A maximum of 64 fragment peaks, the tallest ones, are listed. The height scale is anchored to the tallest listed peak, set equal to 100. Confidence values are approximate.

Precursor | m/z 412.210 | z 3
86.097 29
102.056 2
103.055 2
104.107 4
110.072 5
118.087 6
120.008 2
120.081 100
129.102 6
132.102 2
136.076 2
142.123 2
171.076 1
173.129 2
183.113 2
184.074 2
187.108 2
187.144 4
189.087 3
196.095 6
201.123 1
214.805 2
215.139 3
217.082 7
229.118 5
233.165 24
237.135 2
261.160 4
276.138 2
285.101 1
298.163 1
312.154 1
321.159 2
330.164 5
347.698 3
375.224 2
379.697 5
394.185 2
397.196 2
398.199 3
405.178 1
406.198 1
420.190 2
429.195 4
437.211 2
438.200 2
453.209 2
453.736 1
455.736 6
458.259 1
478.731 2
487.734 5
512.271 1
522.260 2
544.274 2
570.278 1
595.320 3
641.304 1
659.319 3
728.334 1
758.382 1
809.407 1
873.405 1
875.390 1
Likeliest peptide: FLTDVHM(ox)KEV [0.99]
Modifications: oxidation on M7; Chemical formula: C55H87N13O17S; Theoretical neutral mass: 1233.6064 Da; Bond coverage: 8 of 9; Protein match: Asparagine synthetase domain-containing protein 1 (ASNSD1, Q9NWL6); Location: 273-282; Organism: Homo sapiens; Measured neutral mass: 1233.608 Da; Stretches of unproven order: K8-E9
Annotated peaks:
mz,ion
86.097,immonium L/I
102.056,immonium E
110.072,immonium H
118.087,y1
120.081,immonium F
187.144,int(LT-CO)
189.087,int(TD-CO)
215.139,int(LT)
217.082,int(TD)
229.118,y2-H2O
233.165,a2
237.135,int(VH)
261.160,b2
276.138,int(M(ox)K)
285.101,int(HM(ox))
298.163,y5-CH4SO^2
321.159,y5-H2O^2
330.164,y5^2
347.698,y6-CH4SO^2
375.224,y3
379.697,y6^2
405.178,int(M(ox)KE)
437.211,y7^2
453.209,int(TDVH)
455.736,y8-CH4SO^2
458.259,y4-CH4SO
478.731,y8-H2O^2
487.734,y8^2
522.260,y4
544.274,y9^2
595.320,y5-CH4SO
641.304,y5-H2O
659.319,y5
758.382,y6

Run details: Organism of origin: Homo sapiens. No protease step here; the peptides were measured undigested. How were the spectra acquired? On Q Exactive HF, using HCD.